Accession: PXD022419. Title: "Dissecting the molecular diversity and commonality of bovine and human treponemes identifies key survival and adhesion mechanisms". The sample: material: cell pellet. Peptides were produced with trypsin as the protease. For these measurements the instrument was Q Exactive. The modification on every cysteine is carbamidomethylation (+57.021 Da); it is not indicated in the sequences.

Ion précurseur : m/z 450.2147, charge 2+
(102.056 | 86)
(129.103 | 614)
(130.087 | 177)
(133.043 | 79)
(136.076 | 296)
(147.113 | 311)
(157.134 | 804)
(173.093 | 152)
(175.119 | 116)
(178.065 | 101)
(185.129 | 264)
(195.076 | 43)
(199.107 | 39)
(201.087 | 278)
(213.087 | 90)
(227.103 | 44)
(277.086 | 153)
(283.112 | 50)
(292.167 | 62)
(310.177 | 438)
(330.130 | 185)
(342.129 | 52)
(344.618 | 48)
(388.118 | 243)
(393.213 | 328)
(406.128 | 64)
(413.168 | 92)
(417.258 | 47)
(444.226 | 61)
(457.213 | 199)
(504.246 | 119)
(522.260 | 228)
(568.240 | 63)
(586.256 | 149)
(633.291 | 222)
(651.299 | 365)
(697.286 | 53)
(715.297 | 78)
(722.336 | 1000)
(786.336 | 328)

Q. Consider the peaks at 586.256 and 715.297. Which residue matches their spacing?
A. The interval measures 129.041 and matches glutamate (E), residue mass 129.043.

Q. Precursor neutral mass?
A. The m/z less the proton mass (1.00728), all multiplied by 2, is 898.415 Da.

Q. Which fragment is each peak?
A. 102.056 [imm. E]; 129.103 [y1-H2O+]; 130.087 [y1-NH3+]; 136.076 [imm. Y]; 147.113 [y1+]; 157.134 [a2+]; 185.129 [b2+]; 292.167 [y2-H2O+]; 310.177 [y2+]; 330.130 [int(AEE)]; 388.118 [int(EEM[Oxidation]-H2O)]; 393.213 [y3-CH4SO+]; 406.128 [int(EEM[Oxidation])]; 457.213 [y3+]; 522.260 [y4-CH4SO+]; 568.240 [y4-H2O+]; 586.256 [y4+]; 651.299 [y5-CH4SO+]; 697.286 [y5-H2O+]; 715.297 [y5+]; 722.336 [y6-CH4SO+]; 786.336 [y6+]

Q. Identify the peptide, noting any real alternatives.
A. IAEEM[Oxidation]YK
Confidence in the match: 99%

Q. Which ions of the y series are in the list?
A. y1, y2, y3, y4, y5 and y6.